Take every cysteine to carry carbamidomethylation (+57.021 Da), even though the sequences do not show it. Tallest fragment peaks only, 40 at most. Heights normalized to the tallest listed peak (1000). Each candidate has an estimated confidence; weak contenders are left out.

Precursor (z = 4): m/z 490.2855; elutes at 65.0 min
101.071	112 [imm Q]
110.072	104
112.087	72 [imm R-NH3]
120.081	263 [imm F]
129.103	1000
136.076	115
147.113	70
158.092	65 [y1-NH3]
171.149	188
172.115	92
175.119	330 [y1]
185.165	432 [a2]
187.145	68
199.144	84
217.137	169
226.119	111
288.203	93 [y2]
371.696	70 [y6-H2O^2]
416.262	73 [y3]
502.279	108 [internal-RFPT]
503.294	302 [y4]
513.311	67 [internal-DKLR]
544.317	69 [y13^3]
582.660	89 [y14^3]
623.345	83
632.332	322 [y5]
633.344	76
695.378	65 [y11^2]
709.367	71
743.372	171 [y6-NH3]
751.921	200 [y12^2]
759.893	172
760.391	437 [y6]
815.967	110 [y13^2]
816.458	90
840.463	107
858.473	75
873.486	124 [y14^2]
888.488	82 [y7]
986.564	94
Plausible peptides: {"VIDKLRFPTKQESQLR": 0.99}
Theoretical neutral mass: 1957.1109 Da | Mass error: +1.0 ppm | Backbone bonds with an ion: 11 of 15 | From protein: Serine/threonine-protein kinase D2 (PRKD2, Q9BZL6) | Protein's organism: Homo sapiens | Observed mass: 1957.113 Da

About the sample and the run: The sample was sourced from Homo sapiens. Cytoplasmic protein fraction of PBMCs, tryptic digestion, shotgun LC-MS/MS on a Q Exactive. Experimental condition: material: peripheral blood mononuclear cells; treatment: inflammatory stimulation; extract: cytoplasmic protein fraction; method: Q Exactive, shotgun LC-MS/MS. Proteolytic enzyme: trypsin. MS/MS fragmentation: HCD.